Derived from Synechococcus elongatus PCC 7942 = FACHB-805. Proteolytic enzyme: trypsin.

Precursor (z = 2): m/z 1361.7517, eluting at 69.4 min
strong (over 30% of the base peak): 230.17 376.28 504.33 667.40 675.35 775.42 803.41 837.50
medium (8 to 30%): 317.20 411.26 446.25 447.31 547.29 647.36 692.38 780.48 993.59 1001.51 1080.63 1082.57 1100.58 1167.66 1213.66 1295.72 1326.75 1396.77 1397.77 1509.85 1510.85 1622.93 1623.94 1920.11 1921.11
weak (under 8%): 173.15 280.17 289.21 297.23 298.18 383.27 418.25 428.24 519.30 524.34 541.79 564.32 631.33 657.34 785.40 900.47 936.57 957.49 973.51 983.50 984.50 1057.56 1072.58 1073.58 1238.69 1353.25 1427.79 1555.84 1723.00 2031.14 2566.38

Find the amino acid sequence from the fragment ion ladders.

For precursor m/z 1361.7517 and charge 2+: neutral mass 2721.489 Da.

Series: y; read from: C-terminus; start: water plus a proton (19.018):
y1 376.28: +357.26 = K(+229.16)
y2 447.31: +71.03 = A
y3 504.33: +57.02 = G
y4 667.40: +163.07 = Y
y5 780.48: +113.08 = L/I
y6 837.50: +57.02 = G
y7 936.57: +99.07 = V
y8 993.59: +57.02 = G
y9 1080.63: +87.04 = S
y10 1167.66: +87.03 = S
y11 1238.69: +71.03 = A
y12 1295.72: +57.03 = G
y13 1396.77: +101.05 = T
y14 1509.85: +113.08 = L/I
y15 1622.93: +113.08 = L/I
y? 1920.11: +297.18 = an unread stretch
Delta mass, final y ion to intact peptide (MH+): 802.39 = an unread stretch

Stepping through the b ions from the N-terminus, beginning from a proton (1.007):
b1 317.20: +316.19 = S with the terminal +229.16
b2 446.25: +129.05 = E
b3 547.29: +101.04 = T
b4 675.35: +128.06 = Q
b5 803.41: +128.06 = Q
b6 900.47: +97.06 = P
b7 1001.51: +101.04 = T
b8 1100.58: +99.07 = V
b9 1213.66: +113.08 = L/I
b10 1326.75: +113.09 = L/I
b11 1427.79: +101.04 = T
b? 1555.84: +128.05 = maybe Q, or A + G; order not shown

The sequence assigned to this spectrum is [TMT6plex]-SETQQPTVIITGASSGVGLYGAK[TMT6plex], and its computed mass is 2721.495 Da. Telling L from I takes more than these masses.

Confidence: confident, 99%
Fragment assignments: 376.28 -> y1, 447.31 -> y2, 504.33 -> y3, 667.40 -> y4, 780.48 -> y5, 837.50 -> y6, 936.57 -> y7, 993.59 -> y8, 1080.63 -> y9, 1167.66 -> y10, 1238.69 -> y11, 1295.72 -> y12, 1396.77 -> y13, 1509.85 -> y14, 1622.93 -> y15, 1920.11 -> y18, 317.20 -> b1, 446.25 -> b2, 547.29 -> b3, 675.35 -> b4, 803.41 -> b5, 900.47 -> b6, 1001.51 -> b7, 1100.58 -> b8, 1213.66 -> b9, 1326.75 -> b10, 1427.79 -> b11, 1555.84 -> b13, 2031.14 -> y19-NH3, 428.24 -> b2-H2O, 657.34 -> b4-H2O, 785.40 -> b5-H2O, 983.50 -> b7-H2O, 1082.57 -> b8-H2O, 289.21 -> a1, 418.25 -> a2, 519.30 -> a3, 647.36 -> a4, 775.42 -> a5, 973.51 -> a7, 1072.58 -> a8, 1353.25 -> precursor-NH3++, 280.17 -> internal-PTV-H2O, 298.18 -> internal-PTV, 411.26 -> internal-PTVI, 524.34 -> internal-PTVII, 230.17 -> intact tag, 984.50 -> b7-H2O 13C, 1073.58 -> a8 13C, 1397.77 -> y13 13C, 1510.85 -> y14 13C, 1623.94 -> y15 13C, 1921.11 -> y18 13C